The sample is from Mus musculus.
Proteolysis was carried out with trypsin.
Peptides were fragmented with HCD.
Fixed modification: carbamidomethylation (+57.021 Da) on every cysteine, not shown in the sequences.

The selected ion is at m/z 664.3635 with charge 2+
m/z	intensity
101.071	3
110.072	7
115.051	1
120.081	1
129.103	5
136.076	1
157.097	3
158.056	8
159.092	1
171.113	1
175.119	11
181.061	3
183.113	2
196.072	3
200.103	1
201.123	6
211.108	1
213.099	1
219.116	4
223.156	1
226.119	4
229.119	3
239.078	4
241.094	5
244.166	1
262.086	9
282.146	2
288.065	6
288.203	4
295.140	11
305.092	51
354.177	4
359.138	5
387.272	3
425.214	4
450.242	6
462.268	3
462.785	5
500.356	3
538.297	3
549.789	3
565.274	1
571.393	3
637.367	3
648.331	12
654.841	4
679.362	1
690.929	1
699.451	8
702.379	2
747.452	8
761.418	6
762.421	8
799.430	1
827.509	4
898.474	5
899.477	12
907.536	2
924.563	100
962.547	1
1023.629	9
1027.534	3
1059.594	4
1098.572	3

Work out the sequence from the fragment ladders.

The precursor sits at m/z 664.3635 with charge 2+, so the neutral mass is 1326.712 Da.

Take water plus a proton (19.018) as the start and read the y series from the C-terminus:
y1 175.119: +156.101 = R
y2 288.203: +113.084 = L/I
y3 387.272: +99.069 = V
y4 500.356: +113.084 = L/I
y5 571.393: +71.037 = A
y6 699.451: +128.058 = Q
y7 827.509: +128.058 = Q
y8 924.563: +97.054 = P
y9 1023.629: +99.066 = V
Final y -> MH+: 304.09 = a stretch of undetermined residues

b series, read from the N-terminus, beginning at a proton (1.007):
b1 158.056: +157.049 = N with the terminal +43.01
b2 305.092: +147.036 = M(+15.99)

The spectrum matches [Carbamyl]-NM[Oxidation]VPQQALVIR, whose calculated mass is 1326.708 Da. Note that the steps do not separate L from I.

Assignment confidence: 90%
Identified fragments: y1 +R (175.119); y2 +I (288.203); y3 +V (387.272); y4 +L (500.356); y5 +A (571.393); y6 +Q (699.451); y7 +Q (827.509); y8 +P (924.563); y8++ (462.785); y9 +V (1023.629); b1 +[Carbamyl]-N (158.056); b2 +M[Oxidation] (305.092); y8-NH3 (907.536); b2-CH4SO (241.094); b2-NH3 (288.065); b5-CH4SO (565.274); internal-QA (200.103); internal-PQ (226.119); internal-PQQ (354.177); internal-PQQA (425.214); internal-PQQAL (538.297); internal-PQQALV (637.367); Imm-Q (101.071)